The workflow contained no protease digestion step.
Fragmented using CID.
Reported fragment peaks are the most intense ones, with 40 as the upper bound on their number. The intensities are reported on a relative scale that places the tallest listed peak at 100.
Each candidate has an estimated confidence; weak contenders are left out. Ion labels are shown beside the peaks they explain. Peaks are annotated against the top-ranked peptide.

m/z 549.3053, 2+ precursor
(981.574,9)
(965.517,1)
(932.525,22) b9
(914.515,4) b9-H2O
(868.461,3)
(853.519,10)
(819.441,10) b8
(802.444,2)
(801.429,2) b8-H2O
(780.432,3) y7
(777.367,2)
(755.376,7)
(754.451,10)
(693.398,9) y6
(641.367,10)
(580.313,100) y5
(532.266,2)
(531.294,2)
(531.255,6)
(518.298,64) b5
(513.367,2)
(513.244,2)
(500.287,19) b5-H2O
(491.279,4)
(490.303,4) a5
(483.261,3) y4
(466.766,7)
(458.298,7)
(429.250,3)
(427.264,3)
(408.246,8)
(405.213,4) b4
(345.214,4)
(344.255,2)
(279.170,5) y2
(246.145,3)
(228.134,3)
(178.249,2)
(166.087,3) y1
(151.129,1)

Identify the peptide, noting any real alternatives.
VFASLPGFLF
Reliability: 99%
Competing matches: nothing close
Probable second peptide in the scan: ILIDWLVQV (2+, m/z 549.83): y2 246.145; y3 345.214; y4 458.298; b5 641.367; b6 754.451; b7 853.519; b8 981.574